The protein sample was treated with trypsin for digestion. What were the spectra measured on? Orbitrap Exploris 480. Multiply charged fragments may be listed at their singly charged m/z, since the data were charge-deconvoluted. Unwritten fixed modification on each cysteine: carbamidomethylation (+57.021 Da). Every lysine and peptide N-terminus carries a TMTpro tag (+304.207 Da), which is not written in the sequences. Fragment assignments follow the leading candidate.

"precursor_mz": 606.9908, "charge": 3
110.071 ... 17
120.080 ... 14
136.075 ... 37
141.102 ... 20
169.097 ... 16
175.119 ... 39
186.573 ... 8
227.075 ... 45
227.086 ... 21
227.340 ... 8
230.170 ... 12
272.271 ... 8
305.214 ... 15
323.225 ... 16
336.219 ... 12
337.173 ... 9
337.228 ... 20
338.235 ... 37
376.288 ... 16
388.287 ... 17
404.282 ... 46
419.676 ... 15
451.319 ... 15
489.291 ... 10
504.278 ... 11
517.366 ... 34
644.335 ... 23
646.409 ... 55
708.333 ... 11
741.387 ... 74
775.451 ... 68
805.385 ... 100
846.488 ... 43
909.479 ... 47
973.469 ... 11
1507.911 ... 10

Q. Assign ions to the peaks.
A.
141.102 internal AP-CO
169.097 internal AP
175.119 y1+
305.214 tag ion
376.288 a1+
404.282 b1+
504.278 y4+
517.366 b2+
644.335 y6-CH4SO+
646.409 b3+
708.333 y6+
741.387 y7-CH4SO+
775.451 b4+
805.385 y7+
846.488 b5+
909.479 y9-CH4SO+
973.469 y9+

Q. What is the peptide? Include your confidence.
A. VLEEAPAPGM[Oxidation]TLDR (near certain, 99%)